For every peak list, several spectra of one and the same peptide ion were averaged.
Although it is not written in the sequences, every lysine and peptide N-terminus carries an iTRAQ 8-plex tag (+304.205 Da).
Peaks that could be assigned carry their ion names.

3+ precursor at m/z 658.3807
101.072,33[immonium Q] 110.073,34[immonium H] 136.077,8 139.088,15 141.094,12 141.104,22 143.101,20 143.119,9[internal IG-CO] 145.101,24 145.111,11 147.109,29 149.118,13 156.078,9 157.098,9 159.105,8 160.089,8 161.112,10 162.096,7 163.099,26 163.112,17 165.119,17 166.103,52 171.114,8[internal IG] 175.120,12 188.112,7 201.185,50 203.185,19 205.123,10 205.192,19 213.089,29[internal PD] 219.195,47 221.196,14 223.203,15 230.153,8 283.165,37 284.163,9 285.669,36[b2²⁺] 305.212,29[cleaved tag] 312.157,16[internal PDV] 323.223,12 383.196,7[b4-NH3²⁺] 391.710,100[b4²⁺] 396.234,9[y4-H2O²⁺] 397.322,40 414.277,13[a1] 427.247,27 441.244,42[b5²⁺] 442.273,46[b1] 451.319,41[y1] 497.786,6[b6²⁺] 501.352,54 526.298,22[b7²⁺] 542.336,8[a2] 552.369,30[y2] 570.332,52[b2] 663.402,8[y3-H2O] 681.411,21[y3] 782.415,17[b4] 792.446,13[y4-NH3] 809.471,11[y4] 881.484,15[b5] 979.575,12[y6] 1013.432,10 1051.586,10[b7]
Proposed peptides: {"HQPDVIGLQETK": "almost certain"}
Molecular formula: C73[13C]14H145N23[15N]2O26 | Calculated mass: 1972.1203 Da | Matched intensity: 49% | Cleavages seen: 10 of 11 | Species: Escherichia coli

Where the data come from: Taxonomy: Escherichia coli. Which fragmentation method? HCD.